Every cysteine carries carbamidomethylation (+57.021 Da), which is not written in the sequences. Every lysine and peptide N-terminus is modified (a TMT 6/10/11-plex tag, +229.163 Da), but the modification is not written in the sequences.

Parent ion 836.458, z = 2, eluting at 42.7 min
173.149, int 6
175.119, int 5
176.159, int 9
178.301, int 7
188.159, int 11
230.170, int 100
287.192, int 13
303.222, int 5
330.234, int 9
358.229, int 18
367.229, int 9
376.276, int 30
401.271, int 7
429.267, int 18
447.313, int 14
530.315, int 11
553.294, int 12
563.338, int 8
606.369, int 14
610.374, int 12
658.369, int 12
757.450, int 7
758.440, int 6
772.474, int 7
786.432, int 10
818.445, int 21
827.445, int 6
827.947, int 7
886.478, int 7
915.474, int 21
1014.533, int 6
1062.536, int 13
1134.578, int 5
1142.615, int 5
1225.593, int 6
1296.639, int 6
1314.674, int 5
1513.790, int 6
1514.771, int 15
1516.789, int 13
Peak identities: 376.276 = y1+ | 447.313 = y2+ | 610.374 = y3+ | 757.450 = y4+ | 886.478 = y5+ | 1014.533 = y6+ | 1142.615 = y7+ | 1314.674 = y9+ | 287.192 = b1+ | 358.229 = b2+ | 429.267 = b3+ | 530.315 = b4+ | 658.369 = b5+ | 786.432 = b6+ | 915.474 = b7+ | 1062.536 = b8+ | 1225.593 = b9+ | 1296.639 = b10+ | 330.234 = a2+ | 401.271 = a3+ | 758.440 = a6+ | 827.445 = prec-H2O++ | 827.947 = prec-NH3++ | 230.170 = whole tag
Proposed peptide: GAATQQEFYAK
Chance of being right: 99%
PTMs: only the fixed ones
Calculated monoisotopic mass: 1670.9034 Da
Intensity explained: 70%
Stretches of unproven order: none

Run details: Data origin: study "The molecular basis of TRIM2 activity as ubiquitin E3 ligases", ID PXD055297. Organisms in this study: Homo sapiens and Mus musculus. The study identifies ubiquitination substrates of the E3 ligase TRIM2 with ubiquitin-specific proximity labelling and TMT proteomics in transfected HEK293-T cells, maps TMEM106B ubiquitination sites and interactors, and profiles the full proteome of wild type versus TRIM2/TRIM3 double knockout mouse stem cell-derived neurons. The sample: method: TMT isobaric labelling, high pH reversed-phase fractionation, nanoLC-MS/MS DDA; fraction: fraction 11. Proteins were subjected to digestion with trypsin. Fragmentation was done with HCD.